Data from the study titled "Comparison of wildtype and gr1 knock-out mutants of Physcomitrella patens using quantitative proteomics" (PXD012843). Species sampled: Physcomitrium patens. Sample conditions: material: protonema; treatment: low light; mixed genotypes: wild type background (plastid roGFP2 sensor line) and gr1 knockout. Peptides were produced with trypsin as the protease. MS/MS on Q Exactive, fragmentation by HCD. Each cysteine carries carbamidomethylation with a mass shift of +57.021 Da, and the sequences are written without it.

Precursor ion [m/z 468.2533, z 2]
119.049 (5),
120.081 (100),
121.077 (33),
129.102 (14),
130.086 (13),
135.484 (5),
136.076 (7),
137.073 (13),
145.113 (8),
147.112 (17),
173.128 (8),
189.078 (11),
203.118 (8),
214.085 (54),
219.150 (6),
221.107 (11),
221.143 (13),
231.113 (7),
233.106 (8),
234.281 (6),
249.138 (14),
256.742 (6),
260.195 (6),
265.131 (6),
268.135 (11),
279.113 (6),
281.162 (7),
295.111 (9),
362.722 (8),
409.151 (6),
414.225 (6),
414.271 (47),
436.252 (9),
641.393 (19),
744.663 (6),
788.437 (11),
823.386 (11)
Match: FM[+15.9949]NLPGIK [confident, 99%]
Chemical formula: C43H70N10O11S
Calculated mass: 934.4946 Da
Error: -2.8 ppm
Bonds covered: 6 of 7
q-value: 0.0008
Observed mass: 934.492 Da
Peak assignments: imm(F) 120.081; y1-H2O 129.102; y1-NH3 130.086; y1 147.112; b2-CH4SO 231.113; y2 260.195; b2 295.111; b3 409.151; y4 414.271; parent-CH4SO^2 436.252; y6 641.393; y7 788.437